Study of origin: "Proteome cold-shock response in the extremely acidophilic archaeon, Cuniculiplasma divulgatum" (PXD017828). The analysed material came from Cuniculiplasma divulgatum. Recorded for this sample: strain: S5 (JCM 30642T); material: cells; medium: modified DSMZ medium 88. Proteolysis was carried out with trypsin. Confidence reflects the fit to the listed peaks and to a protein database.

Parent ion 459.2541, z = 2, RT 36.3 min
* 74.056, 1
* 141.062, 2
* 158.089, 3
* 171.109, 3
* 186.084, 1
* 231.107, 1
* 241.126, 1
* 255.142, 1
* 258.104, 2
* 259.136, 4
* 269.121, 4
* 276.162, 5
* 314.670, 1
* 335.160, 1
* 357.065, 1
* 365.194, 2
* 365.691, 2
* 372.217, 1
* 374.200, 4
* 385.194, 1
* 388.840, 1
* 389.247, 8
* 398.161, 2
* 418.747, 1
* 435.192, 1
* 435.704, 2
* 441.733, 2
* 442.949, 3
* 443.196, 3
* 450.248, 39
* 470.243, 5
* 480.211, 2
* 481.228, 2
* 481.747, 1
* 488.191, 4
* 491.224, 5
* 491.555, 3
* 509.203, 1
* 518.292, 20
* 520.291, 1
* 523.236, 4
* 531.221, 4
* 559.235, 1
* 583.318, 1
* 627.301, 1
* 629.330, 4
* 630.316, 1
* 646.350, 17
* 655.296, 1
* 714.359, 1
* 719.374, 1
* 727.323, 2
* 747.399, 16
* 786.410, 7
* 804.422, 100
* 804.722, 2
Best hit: IGTQEITR
Estimated probability: 0.99
Molecular formula: C38H68N12O14
Error: -4.5 ppm
Cleavages seen: 6 of 7
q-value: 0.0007
Source protein: Glycine/serine hydroxymethyltransferase (CPM_1945, A0A1N5WVT8)
Species: Cuniculiplasma divulgatum
Neutral mass: 916.494 Da
Fragment ions:
* 74.056, 1 <n/a>
* 141.062, 2 <n/a>
* 158.089, 3 <n/a>
* 171.109, 3 <n/a>
* 186.084, 1 <n/a>
* 231.107, 1 <n/a>
* 241.126, 1 <n/a>
* 255.142, 1 <n/a>
* 258.104, 2 <n/a>
* 259.136, 4 <y2-NH3>
* 269.121, 4 <n/a>
* 276.162, 5 <y2>
* 314.670, 1 <y5-H2O^2+>
* 335.160, 1 <n/a>
* 357.065, 1 <n/a>
* 365.194, 2 <y6-H2O^2+>
* 365.691, 2 <y6-NH3^2+>
* 372.217, 1 <y3-NH3>
* 374.200, 4 <y6^2+>
* 385.194, 1 <n/a>
* 388.840, 1 <n/a>
* 389.247, 8 <y3>
* 398.161, 2 <n/a>
* 418.747, 1 <n/a>
* 435.192, 1 <n/a>
* 435.704, 2 <n/a>
* 441.733, 2 <n/a>
* 442.949, 3 <n/a>
* 443.196, 3 <n/a>
* 450.248, 39 <precursor-H2O^2+>
* 470.243, 5 <n/a>
* 480.211, 2 <n/a>
* 481.228, 2 <n/a>
* 481.747, 1 <n/a>
* 488.191, 4 <n/a>
* 491.224, 5 <n/a>
* 491.555, 3 <n/a>
* 509.203, 1 <n/a>
* 518.292, 20 <y4>
* 520.291, 1 <n/a>
* 523.236, 4 <n/a>
* 531.221, 4 <n/a>
* 559.235, 1 <n/a>
* 583.318, 1 <n/a>
* 627.301, 1 <n/a>
* 629.330, 4 <y5-NH3>
* 630.316, 1 <n/a>
* 646.350, 17 <y5>
* 655.296, 1 <n/a>
* 714.359, 1 <n/a>
* 719.374, 1 <n/a>
* 727.323, 2 <n/a>
* 747.399, 16 <y6>
* 786.410, 7 <y7-H2O>
* 804.422, 100 <y7>
* 804.722, 2 <n/a>